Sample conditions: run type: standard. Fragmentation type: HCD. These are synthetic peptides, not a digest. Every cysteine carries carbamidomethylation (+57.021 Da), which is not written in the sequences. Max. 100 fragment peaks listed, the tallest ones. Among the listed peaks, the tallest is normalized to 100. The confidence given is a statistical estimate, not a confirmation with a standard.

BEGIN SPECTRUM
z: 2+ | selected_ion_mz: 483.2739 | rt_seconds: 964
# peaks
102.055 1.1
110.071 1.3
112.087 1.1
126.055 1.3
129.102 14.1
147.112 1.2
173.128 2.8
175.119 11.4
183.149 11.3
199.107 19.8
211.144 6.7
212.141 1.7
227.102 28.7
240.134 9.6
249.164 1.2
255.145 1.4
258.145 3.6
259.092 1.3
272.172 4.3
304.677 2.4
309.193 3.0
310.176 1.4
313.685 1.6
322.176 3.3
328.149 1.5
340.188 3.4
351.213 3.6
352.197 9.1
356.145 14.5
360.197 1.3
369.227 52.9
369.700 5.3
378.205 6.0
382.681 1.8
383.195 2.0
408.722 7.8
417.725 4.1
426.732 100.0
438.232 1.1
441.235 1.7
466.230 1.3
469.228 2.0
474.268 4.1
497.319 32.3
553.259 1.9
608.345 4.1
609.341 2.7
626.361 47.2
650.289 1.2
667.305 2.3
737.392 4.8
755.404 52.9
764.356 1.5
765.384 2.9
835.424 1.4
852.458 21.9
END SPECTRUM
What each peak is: y1 +R 175.119, y2 +P 272.172, y3 +P 369.227, y4 +K 497.319, y4++ 249.164, y5 +E 626.361, y5++ 313.685, y6 +E 755.404, y6++ 378.205, y7 +P 852.458, y7++ 426.732, b2 +LP 211.144, b3 +E 340.188, b4 +E 469.228, y2-NH3 255.145, y3-H2O 351.213, y3-NH3 352.197, y5-H2O 608.345, y5-NH3 609.341, y5-H2O++ 304.677, y6-H2O 737.392, y7-NH3 835.424, y7-H2O++ 417.725, b3-H2O 322.176, a2 183.149, a4 441.235, precursor-H2O++ 474.268, internal PE-CO 199.107, internal PE 227.102, internal EK-H2O 240.134, internal EK 258.145, internal EE 259.092, internal PEE 356.145, imm E 102.055, imm R-NH3 112.087
Best hit: LPEEKPPR
Match confidence: 0.99
Formula: C43H72N12O13
Calculated mass: 964.5342 Da
Error: -1.0 ppm
Intensity explained: 89%
Stretches of unproven order: none